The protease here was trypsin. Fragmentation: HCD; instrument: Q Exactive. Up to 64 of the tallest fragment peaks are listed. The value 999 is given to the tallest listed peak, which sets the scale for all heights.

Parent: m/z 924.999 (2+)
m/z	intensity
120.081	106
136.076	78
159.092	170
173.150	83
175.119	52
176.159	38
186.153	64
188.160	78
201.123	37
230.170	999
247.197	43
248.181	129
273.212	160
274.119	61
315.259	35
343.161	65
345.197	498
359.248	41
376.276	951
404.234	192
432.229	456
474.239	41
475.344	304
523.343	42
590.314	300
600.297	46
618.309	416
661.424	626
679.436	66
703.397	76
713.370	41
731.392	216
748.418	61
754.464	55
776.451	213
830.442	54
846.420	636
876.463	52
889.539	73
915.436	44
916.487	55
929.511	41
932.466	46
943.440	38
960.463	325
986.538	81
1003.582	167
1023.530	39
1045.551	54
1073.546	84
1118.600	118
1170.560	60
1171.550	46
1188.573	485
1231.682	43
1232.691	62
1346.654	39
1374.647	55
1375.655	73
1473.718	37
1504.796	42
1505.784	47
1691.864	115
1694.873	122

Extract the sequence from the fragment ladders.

The precursor is at m/z 924.999, its charge is 2+, and its neutral mass is 1847.983 Da.

Stepping through the y ions from the C-terminus, beginning from water plus a proton (19.018):
y1 376.276: +357.258 = K(+229.16)
y2 475.344: +99.068 = V
y3 661.424: +186.080 = W
y4 776.451: +115.027 = D
y5 889.539: +113.088 = L/I
y6 1003.582: +114.043 = N
y7 1118.600: +115.018 = D
y8 1231.682: +113.082 = L/I
y10 1504.796: +273.114 = a gap (could be C(+57.02) + L/I, or S + W, in either order)
What remains between the final y ion and the whole peptide (MH+)? 344.19 = D with the terminal +229.16

The b series is read from the N-terminus and starts from a proton (1.007):
b1 345.197: +344.190 = D with the terminal +229.16
b2 432.229: +87.032 = S
b3 618.309: +186.080 = W
b4 731.392: +113.083 = L/I
b5 846.420: +115.028 = D
b6 960.463: +114.043 = N
b7 1073.546: +113.083 = L/I
b8 1188.573: +115.027 = D
b9 1374.647: +186.074 = W
b10 1473.718: +99.071 = V
MH+ less water exceeds the last b ion by 357.26, corresponding to K(+229.16)

[TMT6plex]-DSWLDNIDWVK[TMT6plex] is the matched peptide, and its calculated mass is 1847.982 Da. Caveat: nothing in these steps tells L from I.

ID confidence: secure, 99%
Explained peaks:
y1 +K[TMT6plex] 376.276
y2 +V 475.344
y3 +W 661.424
y4 +D 776.451
y5 +I 889.539
y6 +N 1003.582
y7 +D 1118.600
y8 +L 1231.682
y10 +SW 1504.796
b1 +[TMT6plex]-D 345.197
b2 +S 432.229
b3 +W 618.309
b4 +L 731.392
b5 +D 846.420
b6 +N 960.463
b7 +I 1073.546
b8 +D 1188.573
b9 +W 1374.647
b10 +V 1473.718
y1-NH3 359.248
b3-H2O 600.297
b6-NH3 943.440
b8-H2O 1170.560
b8-NH3 1171.550
a2 404.234
a3 590.314
a4 703.397
a6 932.466
a7 1045.551
a9 1346.654
precursor-NH3 2+ 916.487
internal SW 274.119
internal LDN 343.161
immonium W 159.092
tag ion 230.170
y8 13C 1232.691
b9 13C 1375.655
Probably mixed in: [TMT6plex]-EDVGTVVGIDLGTTYSC[Carbamidomethyl]VGVFK[TMT6plex], charge 3, m/z 925.49; its peaks: b2 474.239, y2 523.343, y4 679.436, b6 830.442, b7 929.511, b8 986.538